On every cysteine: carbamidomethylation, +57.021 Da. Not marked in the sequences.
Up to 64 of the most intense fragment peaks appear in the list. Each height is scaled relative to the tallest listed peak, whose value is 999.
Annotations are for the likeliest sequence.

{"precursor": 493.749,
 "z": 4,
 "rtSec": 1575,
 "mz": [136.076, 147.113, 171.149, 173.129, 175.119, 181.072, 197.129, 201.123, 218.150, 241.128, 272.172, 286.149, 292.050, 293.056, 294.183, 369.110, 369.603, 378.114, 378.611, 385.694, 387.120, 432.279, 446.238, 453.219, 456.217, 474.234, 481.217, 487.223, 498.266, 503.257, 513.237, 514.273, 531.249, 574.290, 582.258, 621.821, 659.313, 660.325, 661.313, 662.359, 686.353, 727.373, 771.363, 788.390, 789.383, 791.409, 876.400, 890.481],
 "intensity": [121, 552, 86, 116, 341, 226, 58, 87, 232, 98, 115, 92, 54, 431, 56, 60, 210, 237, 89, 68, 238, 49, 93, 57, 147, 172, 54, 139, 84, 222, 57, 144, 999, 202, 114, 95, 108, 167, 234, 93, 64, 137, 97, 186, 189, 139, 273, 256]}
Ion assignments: 147.113 y1, 201.123 y2-NH3, 218.150 y2, 286.149 b2, 432.279 y4, 446.238 a4, 456.217 b4-H2O, 474.234 b4, 503.257 a5, 513.237 b5-H2O, 514.273 y9++, 531.249 b5, 621.821 y11++, 659.313 b7, 662.359 y6, 791.409 y7, 890.481 y8
Plausible peptides:
1) RESTGAGANTHVETETLAK - 0.99
PTMs: none
Formula: C80H134N26O32
Calculated monoisotopic mass: 1970.9657 Da
Backbone bonds with an ion: 12 of 18
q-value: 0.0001
Neutral mass: 1970.967 Da

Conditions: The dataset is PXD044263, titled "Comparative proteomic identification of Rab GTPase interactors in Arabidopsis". Source organism: Arabidopsis thaliana. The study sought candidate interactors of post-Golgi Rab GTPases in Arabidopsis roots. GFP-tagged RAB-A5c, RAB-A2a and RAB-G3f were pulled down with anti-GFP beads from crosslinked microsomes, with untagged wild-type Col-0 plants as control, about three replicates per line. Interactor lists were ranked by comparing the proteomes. Sample details: strain: Col-0; material: roots; treatment: naphthyl acetic acid; dose: 5 µM; time: 3 days after treatment (17 days growth); medium: 0.3x Murashige and Skoog, 1% sucrose, liquid; extract: anti-GFP co-immunoprecipitation of crosslinked microsomes. Proteins were proteolysed with trypsin. Analysis was carried out on Q Exactive.